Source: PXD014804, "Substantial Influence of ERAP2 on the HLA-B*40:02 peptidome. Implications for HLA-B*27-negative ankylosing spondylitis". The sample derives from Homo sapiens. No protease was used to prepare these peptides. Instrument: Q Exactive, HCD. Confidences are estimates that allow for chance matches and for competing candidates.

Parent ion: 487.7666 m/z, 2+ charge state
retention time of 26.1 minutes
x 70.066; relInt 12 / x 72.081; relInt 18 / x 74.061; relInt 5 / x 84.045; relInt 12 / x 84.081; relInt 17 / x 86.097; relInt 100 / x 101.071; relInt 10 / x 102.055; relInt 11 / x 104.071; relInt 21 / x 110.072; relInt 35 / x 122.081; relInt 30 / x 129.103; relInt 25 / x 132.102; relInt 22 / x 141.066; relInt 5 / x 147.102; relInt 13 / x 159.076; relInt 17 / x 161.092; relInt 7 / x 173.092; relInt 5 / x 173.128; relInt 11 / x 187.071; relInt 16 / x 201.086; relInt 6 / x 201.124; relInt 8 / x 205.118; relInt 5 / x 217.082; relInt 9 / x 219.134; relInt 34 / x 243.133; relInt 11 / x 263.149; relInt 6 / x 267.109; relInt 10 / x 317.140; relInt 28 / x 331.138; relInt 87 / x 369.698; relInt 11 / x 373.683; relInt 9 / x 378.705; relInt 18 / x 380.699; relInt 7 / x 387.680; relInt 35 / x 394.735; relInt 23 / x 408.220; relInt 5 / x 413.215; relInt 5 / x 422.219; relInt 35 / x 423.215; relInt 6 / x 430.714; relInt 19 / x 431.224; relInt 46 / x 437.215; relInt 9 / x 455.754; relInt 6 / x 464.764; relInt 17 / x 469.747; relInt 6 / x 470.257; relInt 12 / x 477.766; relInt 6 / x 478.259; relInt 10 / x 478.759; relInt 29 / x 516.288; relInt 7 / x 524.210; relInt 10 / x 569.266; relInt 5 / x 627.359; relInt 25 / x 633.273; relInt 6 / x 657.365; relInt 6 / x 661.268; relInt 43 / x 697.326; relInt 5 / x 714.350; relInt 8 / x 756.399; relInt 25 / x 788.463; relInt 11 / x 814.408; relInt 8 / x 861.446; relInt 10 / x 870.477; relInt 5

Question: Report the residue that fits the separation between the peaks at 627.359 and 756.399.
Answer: A residue mass of 129.043, that of glutamate (E), matches the observed gap of 129.040.

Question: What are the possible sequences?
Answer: GEGRVKESI
Probability: 0.99

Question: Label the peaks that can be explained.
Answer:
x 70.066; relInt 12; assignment ? / x 72.081; relInt 18; assignment immonium V / x 74.061; relInt 5; assignment ? / x 84.045; relInt 12; assignment immonium E-18 / x 84.081; relInt 17; assignment immonium K-17 / x 86.097; relInt 100; assignment immonium L/I / x 101.071; relInt 10; assignment ? / x 102.055; relInt 11; assignment immonium E / x 104.071; relInt 21; assignment ? / x 110.072; relInt 35; assignment ? / x 122.081; relInt 30; assignment ? / x 129.103; relInt 25; assignment ? / x 132.102; relInt 22; assignment y1 / x 141.066; relInt 5; assignment ? / x 147.102; relInt 13; assignment ? / x 159.076; relInt 17; assignment a2 / x 161.092; relInt 7; assignment ? / x 173.092; relInt 5; assignment ? / x 173.128; relInt 11; assignment ? / x 187.071; relInt 16; assignment b2 / x 201.086; relInt 6; assignment ? / x 201.124; relInt 8; assignment y2-18 / x 205.118; relInt 5; assignment ? / x 217.082; relInt 9; assignment ? / x 219.134; relInt 34; assignment y2 / x 243.133; relInt 11; assignment ? / x 263.149; relInt 6; assignment ? / x 267.109; relInt 10; assignment ? / x 317.140; relInt 28; assignment ? / x 331.138; relInt 87; assignment ? / x 369.698; relInt 11; assignment b7-18^2+ / x 373.683; relInt 9; assignment ? / x 378.705; relInt 18; assignment b7^2+ / x 380.699; relInt 7; assignment ? / x 387.680; relInt 35; assignment ? / x 394.735; relInt 23; assignment y7^2+ / x 408.220; relInt 5; assignment ? / x 413.215; relInt 5; assignment b8-18^2+ / x 422.219; relInt 35; assignment b8^2+ / x 423.215; relInt 6; assignment ? / x 430.714; relInt 19; assignment ? / x 431.224; relInt 46; assignment ? / x 437.215; relInt 9; assignment ? / x 455.754; relInt 6; assignment ? / x 464.764; relInt 17; assignment ? / x 469.747; relInt 6; assignment ? / x 470.257; relInt 12; assignment ? / x 477.766; relInt 6; assignment ? / x 478.259; relInt 10; assignment ? / x 478.759; relInt 29; assignment p-18^2+ / x 516.288; relInt 7; assignment ? / x 524.210; relInt 10; assignment ? / x 569.266; relInt 5; assignment ? / x 627.359; relInt 25; assignment b6 / x 633.273; relInt 6; assignment ? / x 657.365; relInt 6; assignment ? / x 661.268; relInt 43; assignment ? / x 697.326; relInt 5; assignment ? / x 714.350; relInt 8; assignment ? / x 756.399; relInt 25; assignment b7 / x 788.463; relInt 11; assignment y7 / x 814.408; relInt 8; assignment ? / x 861.446; relInt 10; assignment ? / x 870.477; relInt 5; assignment ?

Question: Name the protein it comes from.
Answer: Filamin-A (FLNA, P21333), residues 2136 to 2144 (other genes whose proteins hold it: 1).

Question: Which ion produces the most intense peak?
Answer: You are looking at immonium L/I at m/z 86.097, which corresponds to the immonium ion of leucine or isoleucine.

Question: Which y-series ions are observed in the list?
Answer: y1, y2 and y7.

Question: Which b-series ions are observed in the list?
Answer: b2, b6, b7 and b8.